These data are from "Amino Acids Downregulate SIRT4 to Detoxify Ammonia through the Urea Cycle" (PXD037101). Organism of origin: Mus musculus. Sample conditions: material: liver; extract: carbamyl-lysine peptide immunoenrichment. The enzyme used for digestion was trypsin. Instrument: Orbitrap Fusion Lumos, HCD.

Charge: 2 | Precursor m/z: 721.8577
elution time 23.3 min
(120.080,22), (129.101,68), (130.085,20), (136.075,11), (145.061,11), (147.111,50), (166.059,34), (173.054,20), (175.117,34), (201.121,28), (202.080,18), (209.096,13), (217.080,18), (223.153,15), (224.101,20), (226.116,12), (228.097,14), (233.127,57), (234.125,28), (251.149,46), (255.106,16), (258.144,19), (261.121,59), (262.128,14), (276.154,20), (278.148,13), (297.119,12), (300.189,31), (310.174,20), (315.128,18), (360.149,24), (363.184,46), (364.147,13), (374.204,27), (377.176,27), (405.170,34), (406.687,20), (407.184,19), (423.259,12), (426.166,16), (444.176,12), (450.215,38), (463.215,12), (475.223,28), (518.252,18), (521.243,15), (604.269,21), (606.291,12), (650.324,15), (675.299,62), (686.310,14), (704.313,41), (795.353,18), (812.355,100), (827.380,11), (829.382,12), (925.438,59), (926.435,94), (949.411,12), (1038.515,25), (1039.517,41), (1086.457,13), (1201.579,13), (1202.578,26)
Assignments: 136.075 imm(Y), 145.061 b2, 175.117 y1, 224.101 b3-H2O, 374.204 PYI internal, 377.176 a4, 405.170 b4, 406.687 y7^2+, 463.215 y8^2+, 475.223 y4, 518.252 b5, 604.269 y5, 675.299 y6, 795.353 y7-NH3, 812.355 y7, 925.438 y8, 1038.515 y9, 1201.579 y10
Likeliest peptide: GSPYIIHAEGNER
P(correct): 99%
Alternatives: nothing close
PTMs: none; Elemental formula: C62H95N19O21; Calculated monoisotopic mass: 1441.6950 Da; Bonds covered: 9 of 12; Species: Mus musculus